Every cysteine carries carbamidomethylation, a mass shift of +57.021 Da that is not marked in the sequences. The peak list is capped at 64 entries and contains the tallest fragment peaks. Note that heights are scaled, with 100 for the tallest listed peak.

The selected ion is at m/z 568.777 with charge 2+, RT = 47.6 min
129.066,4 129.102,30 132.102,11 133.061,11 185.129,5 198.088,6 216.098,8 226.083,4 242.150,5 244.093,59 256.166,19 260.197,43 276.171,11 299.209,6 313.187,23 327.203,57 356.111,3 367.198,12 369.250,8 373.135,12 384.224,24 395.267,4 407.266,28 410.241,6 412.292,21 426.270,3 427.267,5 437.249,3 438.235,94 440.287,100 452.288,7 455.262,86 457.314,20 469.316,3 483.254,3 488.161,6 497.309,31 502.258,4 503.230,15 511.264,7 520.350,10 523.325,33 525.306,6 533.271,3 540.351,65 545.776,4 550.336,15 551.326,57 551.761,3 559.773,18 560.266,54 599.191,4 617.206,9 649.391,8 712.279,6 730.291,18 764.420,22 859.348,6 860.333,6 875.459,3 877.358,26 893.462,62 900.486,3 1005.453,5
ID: DQEDEIFKL
Match probability: 99%
Also possible: none close
Formula: C50H77N11O19; Theoretical neutral mass: 1135.5397 Da
Identified fragments:
y1	132.102
y2	260.197
y3	407.266
y4	520.350
y5	649.391
y6	764.420
y7	893.462
y8++	511.264
b2	244.093
b3	373.135
b4	488.161
b5	617.206
b6	730.291
b7	877.358
b8	1005.453
b8++	503.230
y7-H2O	875.459
y8-H2O++	502.258
b2-H2O	226.083
b3-NH3	356.111
b5-H2O	599.191
b6-H2O	712.279
b7-H2O	859.348
b7-NH3	860.333
a2	216.098
precursor-H2O++	559.773
precursor-NH3++	560.266
internal-FK	276.171

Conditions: Precursors were fragmented using HCD. Origin: chemical peptide synthesis.